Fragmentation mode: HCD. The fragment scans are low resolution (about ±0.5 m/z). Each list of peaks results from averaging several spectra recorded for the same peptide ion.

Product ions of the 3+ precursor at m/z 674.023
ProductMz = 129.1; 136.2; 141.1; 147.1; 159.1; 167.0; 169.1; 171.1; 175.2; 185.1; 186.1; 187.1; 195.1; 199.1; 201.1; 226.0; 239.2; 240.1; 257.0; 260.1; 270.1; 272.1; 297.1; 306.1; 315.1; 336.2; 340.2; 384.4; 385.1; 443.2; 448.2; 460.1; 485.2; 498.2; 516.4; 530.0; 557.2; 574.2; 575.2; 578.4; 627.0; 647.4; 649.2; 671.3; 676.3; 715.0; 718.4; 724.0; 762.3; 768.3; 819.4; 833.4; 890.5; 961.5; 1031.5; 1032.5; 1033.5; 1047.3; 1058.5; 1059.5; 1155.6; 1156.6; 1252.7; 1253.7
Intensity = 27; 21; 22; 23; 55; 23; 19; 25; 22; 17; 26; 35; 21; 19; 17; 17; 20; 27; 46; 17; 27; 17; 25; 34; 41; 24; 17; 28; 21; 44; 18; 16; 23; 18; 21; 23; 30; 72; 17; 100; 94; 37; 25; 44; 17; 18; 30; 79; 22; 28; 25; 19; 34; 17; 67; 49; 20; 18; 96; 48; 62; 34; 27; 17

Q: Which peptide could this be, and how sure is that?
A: SVQQMPPPPPAATAAQSTIK - 0.99

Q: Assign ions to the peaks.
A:
129.1	y1-H2O+
147.1	y1+
159.1	a2+
169.1	b2-H2O+
187.1	b2+
260.1	y2+
297.1	b3-H2O+
315.1	b3+
443.2	b4+
448.2	y4+
530.0	y11++
557.2	b5-NH3+ or b11-H2O++
574.2	b5+
575.2	b5+ iso1
578.4	y12++
627.0	y13++
647.4	y6+
671.3	b6+
715.0	y15-H2O++
718.4	y7+
724.0	y15++
768.3	b7+
819.4	y8+
890.5	y9+
961.5	y10+
1058.5	y11+
1155.6	y12+
1156.6	y12+ iso1
1252.7	y13+
1253.7	y13+ iso1

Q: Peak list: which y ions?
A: y1, y2, y4, y6, y7, y8, y9, y10, y11, y12, y13 and y15.

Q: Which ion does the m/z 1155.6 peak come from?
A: The ion observed at m/z 1155.6 is y12+. It represents the last 12 residues (PPAATAAQSTIK), charge 1+.

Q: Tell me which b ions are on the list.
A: b2, b3, b4, b5, b6 and b7.